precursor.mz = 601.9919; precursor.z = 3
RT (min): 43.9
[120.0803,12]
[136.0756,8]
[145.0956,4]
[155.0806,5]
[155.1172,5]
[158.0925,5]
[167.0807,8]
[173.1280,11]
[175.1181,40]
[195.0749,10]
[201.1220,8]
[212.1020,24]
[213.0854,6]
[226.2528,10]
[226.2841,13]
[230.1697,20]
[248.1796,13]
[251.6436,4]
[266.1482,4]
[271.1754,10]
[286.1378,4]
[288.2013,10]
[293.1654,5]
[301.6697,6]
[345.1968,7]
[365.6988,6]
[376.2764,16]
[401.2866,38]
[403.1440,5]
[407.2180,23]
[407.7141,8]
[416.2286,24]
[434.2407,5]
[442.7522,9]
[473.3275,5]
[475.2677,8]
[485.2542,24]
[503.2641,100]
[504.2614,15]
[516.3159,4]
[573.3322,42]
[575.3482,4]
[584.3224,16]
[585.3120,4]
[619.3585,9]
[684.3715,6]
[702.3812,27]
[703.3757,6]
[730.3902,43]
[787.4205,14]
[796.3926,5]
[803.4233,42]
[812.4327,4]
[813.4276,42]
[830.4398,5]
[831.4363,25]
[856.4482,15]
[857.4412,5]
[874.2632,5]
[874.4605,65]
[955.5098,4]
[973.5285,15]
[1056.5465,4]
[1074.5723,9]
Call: [+229.1629]-DASVQTVATEGDLLR, confident
Mods: a TMT 6/10/11-plex tag on the N-terminus
Formula: C73[13C]4H131N20[15N]O28
Theoretical neutral mass: 1802.9577 Da
Error: -2.1 ppm
Bond coverage: 13 of 14
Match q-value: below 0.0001
Protein match: CDK5 regulatory subunit-associated protein 2 (CDK5RAP2, Q96SN8)
Location: 870-884
Taxon: Homo sapiens
Ion assignments: y(1)-NH3 (158.0925), int. TV-CO (173.1280), y(1) (175.1181), int. TV (201.1220), intact tag (230.1697), y(2)-NH3 (271.1754), int. GDL (286.1378), y(2) (288.2013), b(1) (345.1968), y(3) (401.2866), int. TEGD (403.1440), b(2) (416.2286), a(3) (475.2677), b(3)-H2O (485.2542), b(3) (503.2641), y(4) (516.3159), y(5) (573.3322), b(4)-H2O (584.3224), y(6)-H2O (684.3715), y(6) (702.3812), b(5) (730.3902), y(7) (803.4233), b(6)-H2O (813.4276), b(6) (831.4363), y(8)-H2O (856.4482), y(8)-NH3 (857.4412), y(8) (874.4605), y(9)-H2O (955.5098), y(9) (973.5285), y(10) (1074.5723)

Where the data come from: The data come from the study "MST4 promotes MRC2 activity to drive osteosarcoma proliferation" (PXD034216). Species sampled: Homo sapiens. Conditions of this sample: strain: SaOS-2; material: osteosarcoma cells; tmt mix: MST4 overexpression and empty vector control, three replicates each. Digestion protease: trypsin. Acquisition: HCD on Orbitrap Fusion.